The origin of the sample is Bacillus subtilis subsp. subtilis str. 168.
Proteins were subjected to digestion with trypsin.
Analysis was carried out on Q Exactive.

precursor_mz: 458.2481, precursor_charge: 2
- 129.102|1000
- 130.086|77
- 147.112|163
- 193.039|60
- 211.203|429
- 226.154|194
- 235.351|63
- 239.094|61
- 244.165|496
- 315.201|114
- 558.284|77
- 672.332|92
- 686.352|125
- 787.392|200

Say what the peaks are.
147.11 [y1], 244.17 [y2], 315.20 [y3], 558.28 [y5], 686.35 [y6], 787.39 [y7], 672.33 [b6], 129.10 [y1-H2O], 130.09 [y1-NH3], 226.15 [y2-H2O]

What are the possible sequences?
KTQNEAPK - confident, 99%

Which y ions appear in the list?
y1, y2, y3, y5, y6 and y7.

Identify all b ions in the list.
b6.